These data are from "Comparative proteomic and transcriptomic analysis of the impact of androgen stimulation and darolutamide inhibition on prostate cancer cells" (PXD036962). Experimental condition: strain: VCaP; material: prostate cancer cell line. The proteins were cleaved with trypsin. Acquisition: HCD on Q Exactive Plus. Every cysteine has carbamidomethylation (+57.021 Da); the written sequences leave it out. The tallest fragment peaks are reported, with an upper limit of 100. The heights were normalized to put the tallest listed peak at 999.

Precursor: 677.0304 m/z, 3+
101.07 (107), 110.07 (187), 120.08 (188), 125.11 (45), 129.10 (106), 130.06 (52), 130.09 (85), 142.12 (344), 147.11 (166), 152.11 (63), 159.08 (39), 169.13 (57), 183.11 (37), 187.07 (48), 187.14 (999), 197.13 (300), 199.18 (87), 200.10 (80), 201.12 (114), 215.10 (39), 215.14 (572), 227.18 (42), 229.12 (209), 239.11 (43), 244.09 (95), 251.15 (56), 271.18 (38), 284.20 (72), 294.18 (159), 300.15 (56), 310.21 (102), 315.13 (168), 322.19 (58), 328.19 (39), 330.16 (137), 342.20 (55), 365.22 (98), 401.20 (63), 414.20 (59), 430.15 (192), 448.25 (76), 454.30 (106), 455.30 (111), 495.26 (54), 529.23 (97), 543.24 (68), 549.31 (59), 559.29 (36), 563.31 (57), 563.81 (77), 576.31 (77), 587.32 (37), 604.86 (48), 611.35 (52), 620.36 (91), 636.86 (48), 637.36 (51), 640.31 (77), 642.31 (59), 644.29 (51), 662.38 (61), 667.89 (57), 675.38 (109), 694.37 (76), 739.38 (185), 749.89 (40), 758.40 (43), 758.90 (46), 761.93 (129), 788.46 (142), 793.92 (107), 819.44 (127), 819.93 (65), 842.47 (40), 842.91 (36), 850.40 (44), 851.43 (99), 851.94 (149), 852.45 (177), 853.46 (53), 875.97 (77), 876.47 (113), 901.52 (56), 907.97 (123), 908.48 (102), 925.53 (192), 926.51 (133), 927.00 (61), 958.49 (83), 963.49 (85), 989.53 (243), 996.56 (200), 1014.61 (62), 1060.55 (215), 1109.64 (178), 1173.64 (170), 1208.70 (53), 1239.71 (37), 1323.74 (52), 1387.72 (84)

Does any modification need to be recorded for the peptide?
Yes. The peptide carries the following: oxidation on M15.

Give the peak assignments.
147.11 = y1 | 294.18 = y2 | 365.22 = y3 | 183.11 = y3^2+ | 640.31 = y5 | 739.38 = y6 | 989.53 = y8 | 495.26 = y8^2+ | 1060.55 = y9 | 1173.64 = y10 | 587.32 = y10^2+ | 636.86 = y11^2+ | 1387.72 = y12 | 694.37 = y12^2+ | 758.40 = y13^2+ | 793.92 = y14^2+ | 851.43 = y15^2+ | 907.97 = y16^2+ | 958.49 = y17^2+ | 215.14 = b2 | 129.10 = y1-18 | 130.09 = y1-17 | 448.25 = y4-64 | 576.31 = y5-64 | 675.38 = y6-64 | 788.46 = y7-64 | 925.53 = y8-64 | 996.56 = y9-64 | 1109.64 = y10-64 | 1208.70 = y11-64 | 604.86 = y11-64^2+ | 1323.74 = y12-64 | 749.89 = y13-17^2+ | 842.91 = y15-17^2+ | 875.97 = y16-64^2+ | 197.13 = b2-18 | 310.21 = b3-18 | 187.14 = a2 | 159.08 = DA-28 internal | 187.07 = DA internal | 200.10 = AQ internal | 201.12 = LD-28 internal | 215.10 = DV internal | 229.12 = LD internal | 244.09 = QD internal | 251.15 = HL internal | 284.20 = VLA internal | 300.15 = LDA internal | 315.13 = DAQ internal | 322.19 = LAH internal | 328.19 = DVL internal | 330.16 = TLD internal | 401.20 = TLDA internal | 414.20 = AQDV internal | 430.15 = DAQD internal | 101.07 = imm. Q | 110.07 = imm. H | 120.08 = imm. F | 637.36 = y11^2+ isotope | 758.90 = y13^2+ isotope | 876.47 = y16-64^2+ isotope

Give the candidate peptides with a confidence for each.
  ITLDAQDVLAHLVQM[Oxidation]AFK (high, 99%)

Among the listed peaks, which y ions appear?
y1, y2, y3, y5, y6, y8, y9, y10, y11, y12, y13, y14, y15, y16 and y17.

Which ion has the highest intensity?
m/z 187.14 is labelled a2, which refers to the first 2 residues (IT), charge 1+, minus CO.

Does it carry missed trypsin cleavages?
Missed sites: 0.